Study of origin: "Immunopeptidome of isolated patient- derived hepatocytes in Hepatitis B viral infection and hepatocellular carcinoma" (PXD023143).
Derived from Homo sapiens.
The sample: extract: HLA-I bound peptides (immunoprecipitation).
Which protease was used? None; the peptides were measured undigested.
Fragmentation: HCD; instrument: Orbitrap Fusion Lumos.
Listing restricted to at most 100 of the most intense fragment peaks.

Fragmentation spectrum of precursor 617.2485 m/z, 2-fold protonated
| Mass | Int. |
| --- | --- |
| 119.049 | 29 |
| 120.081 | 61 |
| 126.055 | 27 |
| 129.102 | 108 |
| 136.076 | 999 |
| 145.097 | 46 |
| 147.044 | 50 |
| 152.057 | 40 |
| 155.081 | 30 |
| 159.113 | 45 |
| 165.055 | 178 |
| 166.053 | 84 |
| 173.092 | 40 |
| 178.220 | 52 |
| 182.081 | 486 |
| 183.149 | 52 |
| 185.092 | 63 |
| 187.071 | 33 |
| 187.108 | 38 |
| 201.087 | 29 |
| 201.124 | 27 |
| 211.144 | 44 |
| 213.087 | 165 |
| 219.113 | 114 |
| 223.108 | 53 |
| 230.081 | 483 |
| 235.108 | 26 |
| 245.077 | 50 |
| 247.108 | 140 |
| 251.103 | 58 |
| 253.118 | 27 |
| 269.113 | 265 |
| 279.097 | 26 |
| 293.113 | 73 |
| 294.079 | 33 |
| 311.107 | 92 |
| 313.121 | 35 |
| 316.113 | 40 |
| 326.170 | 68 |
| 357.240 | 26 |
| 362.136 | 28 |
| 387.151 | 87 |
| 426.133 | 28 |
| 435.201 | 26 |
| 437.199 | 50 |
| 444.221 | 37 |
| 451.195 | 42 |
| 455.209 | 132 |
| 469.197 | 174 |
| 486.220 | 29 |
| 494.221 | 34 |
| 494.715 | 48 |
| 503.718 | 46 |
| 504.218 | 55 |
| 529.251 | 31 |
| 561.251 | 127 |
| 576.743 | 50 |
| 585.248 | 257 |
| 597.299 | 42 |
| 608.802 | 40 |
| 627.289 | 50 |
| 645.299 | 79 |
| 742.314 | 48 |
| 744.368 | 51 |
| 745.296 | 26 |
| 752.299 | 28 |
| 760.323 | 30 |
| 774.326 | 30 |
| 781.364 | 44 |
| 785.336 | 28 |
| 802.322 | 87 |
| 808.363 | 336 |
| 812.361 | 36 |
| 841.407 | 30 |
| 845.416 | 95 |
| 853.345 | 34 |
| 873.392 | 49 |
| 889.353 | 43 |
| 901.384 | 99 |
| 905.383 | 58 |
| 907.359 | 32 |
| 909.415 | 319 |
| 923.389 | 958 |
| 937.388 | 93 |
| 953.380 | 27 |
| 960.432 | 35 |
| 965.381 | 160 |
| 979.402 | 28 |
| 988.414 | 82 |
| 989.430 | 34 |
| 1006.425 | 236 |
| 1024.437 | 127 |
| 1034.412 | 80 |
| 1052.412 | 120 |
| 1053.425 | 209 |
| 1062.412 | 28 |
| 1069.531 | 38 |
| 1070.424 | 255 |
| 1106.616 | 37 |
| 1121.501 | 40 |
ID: YM(ox)DYRGYSY [almost certain]
PTMs: oxidation on M2
Molecular formula: C56H72N12O18S
Mass error: +1.3 ppm
Intensity explained: 52%
Backbone bonds with an ion: 8 of 8
From protein: Chromodomain-helicase-DNA-binding protein 1-like (CHD1L, Q86WJ1)
Species: Homo sapiens
Observed mass: 1232.482 Da
Peak labels:
136.076,imm Y
923.389,y7
182.081,y1
808.363,y6
269.113,y2
585.248,precursor-CH4SO++
1070.424,y8
1006.425,y8-CH4SO
965.381,b7
247.108,b2-CH4SO
1052.412,b8
901.384,b7-CH4SO
937.388,a7
311.107,b2
802.322,b6
988.414,b8-CH4SO
1034.412,b8-H2O
645.299,y5
905.383,y7-H2O
251.103,y2-H2O
627.289,y5-H2O
774.326,a6
426.133,b3
362.136,b3-CH4SO
745.296,b5
279.097,internal-DY
435.201,internal-DYR